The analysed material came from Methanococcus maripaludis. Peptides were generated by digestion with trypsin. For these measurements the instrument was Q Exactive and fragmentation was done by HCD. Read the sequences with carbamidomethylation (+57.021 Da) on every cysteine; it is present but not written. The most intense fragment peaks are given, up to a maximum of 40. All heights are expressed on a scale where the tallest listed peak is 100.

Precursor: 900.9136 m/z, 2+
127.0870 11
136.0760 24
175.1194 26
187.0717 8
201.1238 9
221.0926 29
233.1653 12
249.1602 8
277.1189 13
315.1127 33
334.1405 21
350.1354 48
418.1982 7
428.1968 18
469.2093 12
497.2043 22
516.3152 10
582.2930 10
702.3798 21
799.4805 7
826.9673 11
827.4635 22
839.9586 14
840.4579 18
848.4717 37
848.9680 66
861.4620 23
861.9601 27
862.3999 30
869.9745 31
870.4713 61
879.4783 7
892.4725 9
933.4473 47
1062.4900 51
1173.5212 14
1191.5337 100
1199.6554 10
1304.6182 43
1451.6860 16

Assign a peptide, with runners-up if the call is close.
* YGEFIEEACGEEVLR (0.99)

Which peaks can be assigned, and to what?
y10 = 1191.5337; y9 = 1062.4900; b3 = 350.1354; y8 = 933.4473; y11 = 1304.6182; b2 = 221.0926; y1 = 175.1194; Imm-Y = 136.0760; b4 = 497.2043; int. GEF = 334.1405; y6 = 702.3798; y12 = 1451.6860; y10-H2O = 1173.5212; int. EF = 277.1189; a4 = 469.2093; y4 = 516.3152; int. GE = 187.0717

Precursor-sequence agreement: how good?
The expected m/z is 900.9091, making the error +5.0 ppm.

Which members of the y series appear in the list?
y1, y4, y6, y8, y9, y10, y11 and y12.

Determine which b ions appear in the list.
b2, b3 and b4.